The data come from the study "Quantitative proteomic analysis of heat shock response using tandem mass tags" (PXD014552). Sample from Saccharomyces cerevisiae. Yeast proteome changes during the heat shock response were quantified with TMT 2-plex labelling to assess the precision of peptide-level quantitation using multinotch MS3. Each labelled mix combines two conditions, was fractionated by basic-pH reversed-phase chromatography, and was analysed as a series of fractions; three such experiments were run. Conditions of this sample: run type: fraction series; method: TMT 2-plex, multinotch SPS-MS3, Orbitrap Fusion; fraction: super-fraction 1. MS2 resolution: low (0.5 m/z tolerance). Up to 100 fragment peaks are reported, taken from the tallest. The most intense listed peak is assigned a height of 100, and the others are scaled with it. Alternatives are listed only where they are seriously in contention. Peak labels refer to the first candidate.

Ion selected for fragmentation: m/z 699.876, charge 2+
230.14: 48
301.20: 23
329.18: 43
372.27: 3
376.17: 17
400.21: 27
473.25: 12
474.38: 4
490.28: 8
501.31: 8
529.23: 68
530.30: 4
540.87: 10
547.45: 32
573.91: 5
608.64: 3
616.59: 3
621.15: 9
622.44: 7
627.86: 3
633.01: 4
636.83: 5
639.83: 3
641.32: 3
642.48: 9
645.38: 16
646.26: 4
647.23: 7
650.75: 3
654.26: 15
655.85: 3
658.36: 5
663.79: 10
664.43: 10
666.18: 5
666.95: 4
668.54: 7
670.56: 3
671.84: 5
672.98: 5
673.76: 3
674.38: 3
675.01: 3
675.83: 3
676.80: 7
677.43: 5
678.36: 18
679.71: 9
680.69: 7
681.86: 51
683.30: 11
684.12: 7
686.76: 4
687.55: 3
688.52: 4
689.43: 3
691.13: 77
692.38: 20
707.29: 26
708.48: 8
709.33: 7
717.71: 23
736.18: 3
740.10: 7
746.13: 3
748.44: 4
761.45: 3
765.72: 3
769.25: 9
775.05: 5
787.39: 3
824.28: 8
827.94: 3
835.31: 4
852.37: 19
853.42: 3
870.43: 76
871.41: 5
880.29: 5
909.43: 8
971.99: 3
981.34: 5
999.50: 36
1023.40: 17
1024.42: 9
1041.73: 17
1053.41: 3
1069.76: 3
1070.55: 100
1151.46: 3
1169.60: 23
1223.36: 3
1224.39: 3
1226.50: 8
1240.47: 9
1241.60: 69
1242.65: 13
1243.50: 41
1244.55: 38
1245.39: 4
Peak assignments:
376.17: y1
490.28: y2
547.45: y3
707.29: y4
870.43: y5
999.50: y6
1070.55: y7
329.18: b1
400.21: b2
529.23: b3
692.38: b4
852.37: b5
909.43: b6
1023.40: b7
473.25: y2-NH3
981.34: y6-H2O
1053.41: y7-NH3
674.38: b4-H2O
301.20: a1
372.27: a2
501.31: a3
691.13: parent-H2O++
474.38: y2-NH3 isotope
708.48: y4 isotope
871.41: y5 isotope
1024.42: b7 isotope
Call: (tmt)-VAEYC(cam)GNK(tmt) (confidence 99%)
Monoisotopic mass: 1397.7379 Da
Bonds covered: 7 of 7
Source protein: Protein phosphatase 2C homolog 2 (PTC2, P39966)
Measured neutral mass: 1397.737 Da